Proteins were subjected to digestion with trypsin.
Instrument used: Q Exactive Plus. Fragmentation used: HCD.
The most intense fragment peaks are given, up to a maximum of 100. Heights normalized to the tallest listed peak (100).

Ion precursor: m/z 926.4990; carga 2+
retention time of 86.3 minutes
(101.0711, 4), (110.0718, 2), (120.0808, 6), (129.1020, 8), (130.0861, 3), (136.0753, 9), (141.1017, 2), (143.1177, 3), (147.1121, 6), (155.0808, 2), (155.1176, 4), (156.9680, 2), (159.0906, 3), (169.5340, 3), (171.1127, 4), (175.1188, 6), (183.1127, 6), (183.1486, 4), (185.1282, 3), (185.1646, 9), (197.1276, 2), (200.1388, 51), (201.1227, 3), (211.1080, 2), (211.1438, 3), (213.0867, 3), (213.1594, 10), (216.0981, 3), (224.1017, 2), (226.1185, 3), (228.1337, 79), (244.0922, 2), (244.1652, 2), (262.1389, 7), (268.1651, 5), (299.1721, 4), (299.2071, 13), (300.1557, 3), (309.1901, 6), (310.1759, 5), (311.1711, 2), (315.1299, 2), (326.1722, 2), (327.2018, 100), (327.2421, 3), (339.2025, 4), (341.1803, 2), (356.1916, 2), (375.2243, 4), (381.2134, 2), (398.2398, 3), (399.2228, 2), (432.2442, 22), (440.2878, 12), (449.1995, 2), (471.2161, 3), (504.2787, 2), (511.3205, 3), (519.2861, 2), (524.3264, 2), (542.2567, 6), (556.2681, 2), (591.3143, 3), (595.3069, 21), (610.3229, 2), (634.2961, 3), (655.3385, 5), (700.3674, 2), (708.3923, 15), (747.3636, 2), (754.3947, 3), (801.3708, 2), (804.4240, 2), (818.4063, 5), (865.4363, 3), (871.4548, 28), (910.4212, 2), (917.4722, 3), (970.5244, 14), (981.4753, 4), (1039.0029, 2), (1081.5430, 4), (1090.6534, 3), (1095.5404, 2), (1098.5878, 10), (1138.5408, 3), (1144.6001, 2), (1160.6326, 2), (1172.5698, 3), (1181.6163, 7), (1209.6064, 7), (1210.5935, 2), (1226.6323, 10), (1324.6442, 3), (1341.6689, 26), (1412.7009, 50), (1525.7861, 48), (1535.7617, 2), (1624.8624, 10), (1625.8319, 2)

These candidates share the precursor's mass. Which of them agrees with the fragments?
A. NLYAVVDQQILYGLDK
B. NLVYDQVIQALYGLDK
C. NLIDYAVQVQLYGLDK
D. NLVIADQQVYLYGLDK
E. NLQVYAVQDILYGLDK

D; NLVIADQQVYLYGLDK.

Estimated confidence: 99%
Fragment ions:
m/z 101.0711: immonium Q
m/z 129.1020: y1-H2O
m/z 130.0861: y1-NH3
m/z 136.0753: immonium Y
m/z 143.1177: int GL-CO
m/z 147.1121: y1
m/z 171.1127: int GL
m/z 185.1282: int IA
m/z 185.1646: int LV-CO
m/z 200.1388: a2
m/z 211.1080: b2-NH3
m/z 213.1594: int LV
m/z 216.0981: int DQ-CO
m/z 228.1337: b2
m/z 244.0922: int DQ
m/z 262.1389: y2
m/z 299.2071: a3
m/z 300.1557: int IAD
m/z 309.1901: b3-H2O
m/z 310.1759: b3-NH3
m/z 315.1299: int ADQ
m/z 327.2018: b3
m/z 356.1916: int QQV
m/z 375.2243: y3
m/z 399.2228: int VIAD
m/z 432.2442: y4
m/z 440.2878: b4
m/z 449.1995: int YGLD
m/z 471.2161: int DQQV
m/z 504.2787: int QVYL
m/z 511.3205: b5
m/z 595.3069: y5
m/z 708.3923: y6
m/z 804.4240: y14-NH3^2
m/z 865.4363: b8-NH3
m/z 871.4548: y7
m/z 970.5244: y8
m/z 1081.5430: y9-NH3
m/z 1098.5878: y9
m/z 1144.6001: b10
m/z 1209.6064: y10-NH3
m/z 1226.6323: y10
m/z 1324.6442: y11-NH3
m/z 1341.6689: y11
m/z 1412.7009: y12
m/z 1525.7861: y13
m/z 1624.8624: y14